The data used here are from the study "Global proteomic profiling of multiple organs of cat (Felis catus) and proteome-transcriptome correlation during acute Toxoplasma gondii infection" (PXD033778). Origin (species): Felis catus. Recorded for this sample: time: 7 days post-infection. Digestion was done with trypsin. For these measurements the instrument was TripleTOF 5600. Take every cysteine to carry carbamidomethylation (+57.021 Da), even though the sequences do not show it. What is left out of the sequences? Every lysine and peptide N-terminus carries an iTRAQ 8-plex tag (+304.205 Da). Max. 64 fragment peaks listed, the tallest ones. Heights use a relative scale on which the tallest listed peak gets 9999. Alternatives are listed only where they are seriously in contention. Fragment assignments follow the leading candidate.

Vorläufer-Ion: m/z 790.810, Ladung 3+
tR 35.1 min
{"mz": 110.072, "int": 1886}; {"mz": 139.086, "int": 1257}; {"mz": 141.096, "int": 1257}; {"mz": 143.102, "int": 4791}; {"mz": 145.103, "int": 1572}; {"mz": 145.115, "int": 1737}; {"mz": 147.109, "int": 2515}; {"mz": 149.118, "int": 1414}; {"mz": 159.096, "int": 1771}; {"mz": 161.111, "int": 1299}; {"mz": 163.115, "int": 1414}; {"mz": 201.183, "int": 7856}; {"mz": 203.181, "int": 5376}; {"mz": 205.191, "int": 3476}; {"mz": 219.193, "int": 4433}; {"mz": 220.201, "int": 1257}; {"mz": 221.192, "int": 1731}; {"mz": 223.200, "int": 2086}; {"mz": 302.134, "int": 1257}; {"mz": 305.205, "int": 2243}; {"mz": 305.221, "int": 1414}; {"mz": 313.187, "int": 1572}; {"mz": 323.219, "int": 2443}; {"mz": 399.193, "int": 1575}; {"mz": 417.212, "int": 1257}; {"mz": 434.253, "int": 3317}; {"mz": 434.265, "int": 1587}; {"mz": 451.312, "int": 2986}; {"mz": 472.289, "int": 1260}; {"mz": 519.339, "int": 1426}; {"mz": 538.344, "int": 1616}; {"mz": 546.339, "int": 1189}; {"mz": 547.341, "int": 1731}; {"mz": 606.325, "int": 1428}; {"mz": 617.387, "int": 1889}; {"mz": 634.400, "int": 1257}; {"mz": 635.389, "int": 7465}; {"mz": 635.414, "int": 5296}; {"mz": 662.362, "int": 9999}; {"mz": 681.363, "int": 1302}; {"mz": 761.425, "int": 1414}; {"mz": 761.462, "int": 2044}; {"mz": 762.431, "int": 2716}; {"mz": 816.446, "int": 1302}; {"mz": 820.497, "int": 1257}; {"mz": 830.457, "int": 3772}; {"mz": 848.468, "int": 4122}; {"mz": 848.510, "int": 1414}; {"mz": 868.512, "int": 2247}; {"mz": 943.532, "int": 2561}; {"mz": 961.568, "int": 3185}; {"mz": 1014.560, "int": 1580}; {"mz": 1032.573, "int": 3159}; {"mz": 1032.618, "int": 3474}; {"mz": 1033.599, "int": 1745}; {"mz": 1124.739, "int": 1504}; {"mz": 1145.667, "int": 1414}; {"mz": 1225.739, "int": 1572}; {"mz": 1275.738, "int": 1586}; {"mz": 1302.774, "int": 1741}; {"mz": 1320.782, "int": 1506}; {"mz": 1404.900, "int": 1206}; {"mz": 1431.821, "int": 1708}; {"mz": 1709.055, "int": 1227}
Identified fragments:
y1: 451.312
y2: 538.344
y3: 635.414
y5: 1124.739
y11: 1709.055
b1: 434.253
b2: 547.341
b3: 662.362
b4: 761.425
b5: 848.468
b6: 961.568
b7: 1032.573
b8: 1145.667
b11²⁺: 868.512
y3-H2O: 617.387
b5-H2O: 830.457
b6-H2O: 943.532
b7-H2O: 1014.560
a2: 519.339
internal DVS: 302.134
Possible peptides:
1) ELDVSLALTGKPSK (confidence 0.99)
PTMs: only the fixed ones; Molecular formula: C85[13C]21H184N25[15N]3O31; Calculated mass: 2369.4298 Da; Share of listed intensity explained: 37%; Cleavages seen: 12 of 13; Organism: Felis catus; Observed mass: 2369.408 Da